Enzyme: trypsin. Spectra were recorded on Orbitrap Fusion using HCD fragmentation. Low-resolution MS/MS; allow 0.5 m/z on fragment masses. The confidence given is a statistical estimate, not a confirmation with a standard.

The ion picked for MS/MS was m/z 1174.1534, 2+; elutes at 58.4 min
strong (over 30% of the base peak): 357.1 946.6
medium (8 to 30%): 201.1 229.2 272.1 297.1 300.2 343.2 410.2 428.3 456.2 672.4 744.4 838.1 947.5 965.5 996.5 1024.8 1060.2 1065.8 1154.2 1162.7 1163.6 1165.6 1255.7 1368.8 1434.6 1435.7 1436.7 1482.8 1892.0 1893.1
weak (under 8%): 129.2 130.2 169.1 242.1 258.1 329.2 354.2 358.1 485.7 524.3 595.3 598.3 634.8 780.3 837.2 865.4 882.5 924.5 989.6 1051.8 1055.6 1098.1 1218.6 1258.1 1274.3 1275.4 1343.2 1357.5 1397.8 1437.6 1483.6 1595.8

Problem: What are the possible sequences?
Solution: {"DIAGVPAQINIAEVRKPELDAK": "99%"}

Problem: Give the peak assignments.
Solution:
129.2 → y1-H2O
201.1 → a2 or y2-NH3
229.2 → b2
272.1 → a3
300.2 → b3
329.2 → a4
357.1 → b4
358.1 → b4+i
428.3 → a5 or y4-H2O
456.2 → b5
672.4 → y6
865.4 → b9
946.6 → y17^2
996.5 → y18^2
1024.8 → y19^2
1055.6 → y9
1060.2 → y20^2
1065.8 → b20^2
1163.6 → b12
1255.7 → y11
1368.8 → y12
1482.8 → y13
1483.6 → y13+i
1595.8 → y14
1892.0 → y17
1893.1 → y17+i